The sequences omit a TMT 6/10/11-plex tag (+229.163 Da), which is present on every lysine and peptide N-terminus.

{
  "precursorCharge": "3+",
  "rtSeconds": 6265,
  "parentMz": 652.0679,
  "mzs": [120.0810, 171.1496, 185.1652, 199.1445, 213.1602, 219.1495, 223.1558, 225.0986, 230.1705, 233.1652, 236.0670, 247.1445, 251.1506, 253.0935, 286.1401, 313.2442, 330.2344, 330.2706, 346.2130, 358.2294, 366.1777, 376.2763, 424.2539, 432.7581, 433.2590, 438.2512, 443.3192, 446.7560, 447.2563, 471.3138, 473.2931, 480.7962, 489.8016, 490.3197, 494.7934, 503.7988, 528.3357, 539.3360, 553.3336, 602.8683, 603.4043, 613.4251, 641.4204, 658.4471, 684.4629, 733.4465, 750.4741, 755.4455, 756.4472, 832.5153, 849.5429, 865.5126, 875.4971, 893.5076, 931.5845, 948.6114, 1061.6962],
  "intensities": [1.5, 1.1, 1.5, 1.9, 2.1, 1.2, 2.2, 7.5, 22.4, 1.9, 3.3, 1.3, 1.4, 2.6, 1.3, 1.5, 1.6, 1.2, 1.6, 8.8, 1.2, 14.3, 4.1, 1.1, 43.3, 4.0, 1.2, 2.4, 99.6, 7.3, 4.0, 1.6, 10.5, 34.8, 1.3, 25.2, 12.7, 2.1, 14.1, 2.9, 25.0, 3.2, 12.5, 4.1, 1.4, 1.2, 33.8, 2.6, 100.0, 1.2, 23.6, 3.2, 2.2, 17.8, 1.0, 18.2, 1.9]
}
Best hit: QIGIDHIVVFINK (almost certain)
Chemical formula: C86[13C]8H154N20[15N]2O22
Mass error: +0.1 ppm
Matched intensity: 87%
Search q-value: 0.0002
Stretches of unproven order: none
Annotated peaks: 376.2763 (y1 +K), 490.3197 (y2 +N), 603.4043 (y3 +I), 750.4741 (y4 +F), 849.5429 (y5 +V), 948.6114 (y6 +V), 1061.6962 (y7 +I), 358.2294 (b1 +Q), 471.3138 (b2 +I), 528.3357 (b3 +G), 641.4204 (b4 +I), 756.4472 (b5 +D), 893.5076 (b6 +H), 447.2563 (b6^2+), 503.7988 (b7^2+ +I), 553.3336 (b8^2+ +V), 602.8683 (b9^2+ +V), 473.2931 (y2-NH3), 733.4465 (y4-NH3), 832.5153 (y5-NH3), 931.5845 (y6-NH3), 875.4971 (b6-H2O), 438.2512 (b6-H2O^2+), 494.7934 (b7-H2O^2+), 330.2344 (a1), 443.3192 (a2), 613.4251 (a4), 865.5126 (a6), 171.1496 (internal VV-CO), 185.1652 (internal IV-CO), 199.1445 (internal VV), 213.1602 (internal IV), 219.1495 (internal VF-CO), 223.1558 (internal HI-CO), 225.0986 (internal DH-CO), 247.1445 (internal VF), 251.1506 (internal HI), 253.0935 (internal DH), 286.1401 (internal GID), 346.2130 (internal VVF), 366.1777 (internal IDH), 120.0810 (imm(F)), 230.1705 (whole tag)

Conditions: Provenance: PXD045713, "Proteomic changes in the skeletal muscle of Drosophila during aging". Source species: Drosophila melanogaster. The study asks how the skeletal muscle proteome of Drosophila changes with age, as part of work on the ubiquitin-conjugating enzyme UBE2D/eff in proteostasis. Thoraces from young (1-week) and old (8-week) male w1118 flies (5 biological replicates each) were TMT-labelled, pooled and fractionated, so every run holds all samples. Recorded for this sample: run type: fraction series; strain: w1118; material: thorax (skeletal muscle), male; mixed conditions: age 1 week and 8 weeks; fraction: 11. The proteins were cleaved with trypsin. Acquired on Orbitrap Fusion with HCD.